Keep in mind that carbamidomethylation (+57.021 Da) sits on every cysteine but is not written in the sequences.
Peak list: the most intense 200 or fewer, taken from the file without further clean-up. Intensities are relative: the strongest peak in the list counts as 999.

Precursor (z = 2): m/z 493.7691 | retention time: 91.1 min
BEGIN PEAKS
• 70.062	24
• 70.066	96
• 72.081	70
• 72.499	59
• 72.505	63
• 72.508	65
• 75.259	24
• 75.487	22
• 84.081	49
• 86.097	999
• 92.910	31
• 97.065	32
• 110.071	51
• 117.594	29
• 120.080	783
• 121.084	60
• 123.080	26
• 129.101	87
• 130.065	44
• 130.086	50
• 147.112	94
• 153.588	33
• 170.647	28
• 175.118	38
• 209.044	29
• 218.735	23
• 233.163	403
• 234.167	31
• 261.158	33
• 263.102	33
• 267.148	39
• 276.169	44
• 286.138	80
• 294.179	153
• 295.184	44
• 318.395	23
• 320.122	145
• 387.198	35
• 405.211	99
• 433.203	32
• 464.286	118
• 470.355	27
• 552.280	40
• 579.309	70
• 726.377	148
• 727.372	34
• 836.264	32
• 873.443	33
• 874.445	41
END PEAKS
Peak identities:
- y1, 147.112
- y2, 294.179
- y4, 464.286
- y5, 579.309
- y6, 726.377
- y7, 873.443
- b2, 261.158
- y1-H2O, 129.101
- y1-NH3, 130.086
- y2-H2O, 276.169
- a2, 233.163
- internal FD, 263.102
- internal DGL, 286.138
- internal FDG, 320.122
- internal FDGL, 433.203
- imm. K-NH3, 84.081
- imm. L/I, 86.097
- imm. F, 120.080
- imm. F iso1, 121.084
- a2 iso1, 234.167
- y2 iso1, 295.184
Leading candidate: LFFDGLFK - 0.99
Mods: none | Formula: C51H71N9O11 | Calculated monoisotopic mass: 985.5273 Da | Precursor mass error: -3.7 ppm | Matched intensity: 75% | Bond coverage: 6 of 7 | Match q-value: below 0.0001 | Source protein: Putative CRISPR-associated protein Cas8a1/Csx13 (NITMOv2_1505, A0A0K2GAE4) | Residues: 48-55 | Protein's organism: Nitrospira moscoviensis | Measured neutral mass: 985.524 Da | Residues the ladder does not order: G5-L6

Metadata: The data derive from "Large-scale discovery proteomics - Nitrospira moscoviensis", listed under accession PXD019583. Sample: Nitrospira moscoviensis. Recorded for this sample: run type: fraction series; strain: M-1; genome: NZ_CP011801.1; material: cells; medium: NOB mineral salts medium with nitrite; setting: membrane bioreactor, steady state; extract: soluble protein fraction, high pH reversed-phase fractionated; fraction: high pH fraction 8. The proteins had been digested by trypsin. Data acquired on Q Exactive.